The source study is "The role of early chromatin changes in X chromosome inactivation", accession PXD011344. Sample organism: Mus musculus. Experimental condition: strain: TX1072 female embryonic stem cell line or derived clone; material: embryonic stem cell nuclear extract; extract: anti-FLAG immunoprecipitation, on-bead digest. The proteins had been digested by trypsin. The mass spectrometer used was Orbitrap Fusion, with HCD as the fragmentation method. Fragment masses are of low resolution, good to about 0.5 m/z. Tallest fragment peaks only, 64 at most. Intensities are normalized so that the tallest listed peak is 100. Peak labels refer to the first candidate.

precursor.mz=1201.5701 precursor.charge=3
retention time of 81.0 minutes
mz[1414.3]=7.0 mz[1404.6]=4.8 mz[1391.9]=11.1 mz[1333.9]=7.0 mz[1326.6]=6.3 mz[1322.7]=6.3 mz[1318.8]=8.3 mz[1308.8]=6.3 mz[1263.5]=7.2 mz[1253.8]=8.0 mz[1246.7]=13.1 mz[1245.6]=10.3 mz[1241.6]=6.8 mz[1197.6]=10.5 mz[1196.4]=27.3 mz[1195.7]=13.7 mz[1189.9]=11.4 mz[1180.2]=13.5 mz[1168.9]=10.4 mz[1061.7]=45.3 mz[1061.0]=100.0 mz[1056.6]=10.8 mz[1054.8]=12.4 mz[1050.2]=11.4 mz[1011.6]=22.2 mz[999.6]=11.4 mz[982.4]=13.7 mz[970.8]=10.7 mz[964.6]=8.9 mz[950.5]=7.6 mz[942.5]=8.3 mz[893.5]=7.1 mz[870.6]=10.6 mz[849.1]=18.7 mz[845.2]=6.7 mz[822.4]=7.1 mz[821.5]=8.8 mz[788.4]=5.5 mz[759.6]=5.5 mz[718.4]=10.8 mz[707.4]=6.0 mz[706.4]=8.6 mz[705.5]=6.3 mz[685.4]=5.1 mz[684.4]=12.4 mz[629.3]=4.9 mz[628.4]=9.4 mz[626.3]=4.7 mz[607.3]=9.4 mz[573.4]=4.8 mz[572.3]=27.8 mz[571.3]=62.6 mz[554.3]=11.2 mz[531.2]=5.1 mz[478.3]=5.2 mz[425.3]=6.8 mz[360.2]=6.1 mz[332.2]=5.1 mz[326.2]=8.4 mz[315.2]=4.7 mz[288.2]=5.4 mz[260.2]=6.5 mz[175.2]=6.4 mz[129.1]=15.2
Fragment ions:
571.3,y5
572.3,y5+i
849.1,y14^2
129.1,y1-H2O
1195.7,p-H2O^3
982.4,y8-NH3
684.4,y6
1054.8,b18^2
999.6,y8
554.3,y5-NH3
1391.9,y23^2
970.8,y16^2
870.6,y7
1245.6,y10
607.3,b5
821.5,b7
706.4,b6
950.5,b8
1263.5,y21^2
1322.7,b11
360.2,y3
478.3,b4
332.2,b3-H2O
685.4,y6+i
Proposed peptide: MSMKEVDEQMLNVQN[Deamidated]KNSSYFVEWIPNNVK
Certainty: 35%
Also possible: MSMKEVDEQMLNVQNKN[Deamidated]SSYFVEWIPNNVK - 25%; MSMKEVDEQMLNVQ[Deamidated]NKNSSYFVEWIPNNVK - 20%; MSMKEVDEQMLN[Deamidated]VQNKNSSYFVEWIPNNVK - 10%
The doubt is over which residue is modified.